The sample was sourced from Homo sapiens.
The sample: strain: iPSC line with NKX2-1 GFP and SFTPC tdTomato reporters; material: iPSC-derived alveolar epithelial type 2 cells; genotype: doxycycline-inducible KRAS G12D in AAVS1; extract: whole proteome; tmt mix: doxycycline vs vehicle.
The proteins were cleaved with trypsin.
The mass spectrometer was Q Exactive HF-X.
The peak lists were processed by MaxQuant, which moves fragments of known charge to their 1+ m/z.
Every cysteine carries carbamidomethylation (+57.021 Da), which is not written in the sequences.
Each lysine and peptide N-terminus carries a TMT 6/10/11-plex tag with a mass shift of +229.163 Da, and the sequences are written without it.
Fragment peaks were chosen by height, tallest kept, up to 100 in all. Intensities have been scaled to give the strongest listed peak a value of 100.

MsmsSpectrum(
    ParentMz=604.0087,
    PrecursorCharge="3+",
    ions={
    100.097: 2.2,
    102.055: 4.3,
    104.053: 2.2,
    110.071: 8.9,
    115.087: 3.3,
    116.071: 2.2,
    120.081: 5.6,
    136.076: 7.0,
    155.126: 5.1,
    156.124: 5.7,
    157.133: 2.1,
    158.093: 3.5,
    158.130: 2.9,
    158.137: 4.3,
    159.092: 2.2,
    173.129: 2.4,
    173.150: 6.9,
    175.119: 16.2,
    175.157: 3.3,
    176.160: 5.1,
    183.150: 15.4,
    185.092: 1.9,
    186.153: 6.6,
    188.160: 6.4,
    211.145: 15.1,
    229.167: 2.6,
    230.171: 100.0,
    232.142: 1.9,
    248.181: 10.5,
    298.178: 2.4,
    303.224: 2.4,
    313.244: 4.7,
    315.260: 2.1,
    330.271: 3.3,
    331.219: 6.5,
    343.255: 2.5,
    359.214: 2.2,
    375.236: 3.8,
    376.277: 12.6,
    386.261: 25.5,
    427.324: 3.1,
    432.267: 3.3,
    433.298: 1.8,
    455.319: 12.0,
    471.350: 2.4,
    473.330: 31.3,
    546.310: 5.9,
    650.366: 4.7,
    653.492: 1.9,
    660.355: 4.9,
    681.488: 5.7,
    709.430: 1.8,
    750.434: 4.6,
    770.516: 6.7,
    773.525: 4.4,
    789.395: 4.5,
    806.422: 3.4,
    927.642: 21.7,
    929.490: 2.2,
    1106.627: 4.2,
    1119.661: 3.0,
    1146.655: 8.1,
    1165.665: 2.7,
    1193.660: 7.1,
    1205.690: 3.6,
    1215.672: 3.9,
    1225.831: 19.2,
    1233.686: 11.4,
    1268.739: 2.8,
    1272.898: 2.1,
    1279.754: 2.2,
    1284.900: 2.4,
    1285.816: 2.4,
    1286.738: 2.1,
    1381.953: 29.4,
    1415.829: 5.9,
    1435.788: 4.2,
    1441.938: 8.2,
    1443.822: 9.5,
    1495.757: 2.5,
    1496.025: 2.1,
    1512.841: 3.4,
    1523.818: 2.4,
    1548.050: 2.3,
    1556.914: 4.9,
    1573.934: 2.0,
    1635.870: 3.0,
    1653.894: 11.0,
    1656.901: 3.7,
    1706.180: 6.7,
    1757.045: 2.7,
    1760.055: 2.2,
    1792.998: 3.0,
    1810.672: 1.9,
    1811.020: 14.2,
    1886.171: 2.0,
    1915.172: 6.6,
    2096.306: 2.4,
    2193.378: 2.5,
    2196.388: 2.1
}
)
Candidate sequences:
1. EKFENSIESLR (90%)
Precursor mass error: +0.3 ppm
Intensity explained: 24%
Backbone bonds with an ion: 5 of 10
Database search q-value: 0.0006
Neutral mass: 1809.004 Da
Assigned peaks: 230.171 (cleaved tag) | 175.119 (y1) | 1193.660 (b6) | 331.219 (a1) | 120.081 (imm. F) | 102.055 (imm. E) | 1435.788 (b8) | 1106.627 (b5) | 375.236 (y3) | 158.093 (y1-NH3) | 1165.665 (a6) | 359.214 (b1)